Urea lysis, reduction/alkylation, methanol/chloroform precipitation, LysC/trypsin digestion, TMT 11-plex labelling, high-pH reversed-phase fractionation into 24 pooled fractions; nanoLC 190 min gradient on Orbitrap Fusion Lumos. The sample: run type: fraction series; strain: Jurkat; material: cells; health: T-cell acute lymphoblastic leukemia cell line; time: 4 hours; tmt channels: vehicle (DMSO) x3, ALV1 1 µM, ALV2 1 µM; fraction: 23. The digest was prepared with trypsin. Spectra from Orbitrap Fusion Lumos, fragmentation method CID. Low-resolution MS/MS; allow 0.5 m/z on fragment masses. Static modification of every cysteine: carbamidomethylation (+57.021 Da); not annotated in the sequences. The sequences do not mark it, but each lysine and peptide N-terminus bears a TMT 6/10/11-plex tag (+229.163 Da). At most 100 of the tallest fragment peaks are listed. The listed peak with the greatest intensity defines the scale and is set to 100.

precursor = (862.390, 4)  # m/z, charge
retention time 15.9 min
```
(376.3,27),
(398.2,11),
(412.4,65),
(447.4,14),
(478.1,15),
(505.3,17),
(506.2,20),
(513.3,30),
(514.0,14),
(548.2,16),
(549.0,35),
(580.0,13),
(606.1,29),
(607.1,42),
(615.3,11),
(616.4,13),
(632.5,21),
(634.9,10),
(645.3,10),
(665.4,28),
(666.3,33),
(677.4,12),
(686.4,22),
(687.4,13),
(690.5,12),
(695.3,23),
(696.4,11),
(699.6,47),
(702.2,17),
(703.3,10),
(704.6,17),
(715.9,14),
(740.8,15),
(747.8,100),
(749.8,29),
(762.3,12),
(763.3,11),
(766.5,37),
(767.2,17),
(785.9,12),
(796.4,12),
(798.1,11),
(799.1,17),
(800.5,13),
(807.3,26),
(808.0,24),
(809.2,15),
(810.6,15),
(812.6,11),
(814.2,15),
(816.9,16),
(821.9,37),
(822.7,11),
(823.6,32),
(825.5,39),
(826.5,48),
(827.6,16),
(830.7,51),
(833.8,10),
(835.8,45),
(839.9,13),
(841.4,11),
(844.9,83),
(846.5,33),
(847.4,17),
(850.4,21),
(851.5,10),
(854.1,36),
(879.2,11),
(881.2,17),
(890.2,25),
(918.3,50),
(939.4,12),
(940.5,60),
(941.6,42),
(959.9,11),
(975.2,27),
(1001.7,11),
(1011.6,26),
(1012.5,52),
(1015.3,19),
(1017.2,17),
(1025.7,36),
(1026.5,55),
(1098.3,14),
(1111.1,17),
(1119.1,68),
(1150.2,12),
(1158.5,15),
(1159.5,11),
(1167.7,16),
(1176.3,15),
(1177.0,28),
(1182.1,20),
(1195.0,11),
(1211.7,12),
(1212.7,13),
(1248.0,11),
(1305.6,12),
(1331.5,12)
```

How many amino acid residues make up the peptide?
A total of 30 residues.

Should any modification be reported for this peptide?
Nope.

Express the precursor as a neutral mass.
3445.531 Da, obtained as 4 × (m/z − 1.00728).

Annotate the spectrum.
376.3 y1; 412.4 b6^2+; 447.4 y2; 513.3 b8^2+; 549.0 b9^2+; 615.3 b4; 632.5 y4; 634.9 b11^2+; 686.4 b5 or y5-17; 699.6 b12^2+; 823.6 b6; 826.5 b15-18^2+; 835.8 b15^2+; 879.2 b16^2+; 918.3 y16^2+; 975.2 y17^2+; 1025.7 y18^2+; 1176.3 y21^2+; 1211.7 y22^2+ or b10

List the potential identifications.
QAGEAHMAADGETNGSCENSDASSHANAAK
Confidence in the match: 99%

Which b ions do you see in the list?
b4, b6, b8, b9, b11, b12, b15 and b16.

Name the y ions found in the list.
y1, y2, y4, y16, y17, y18 and y21.

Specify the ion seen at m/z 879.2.
The peak at m/z 879.2 comes from b16^2+, that is, the first 16 residues (QAGEAHMAADGETNGS), charge 2+.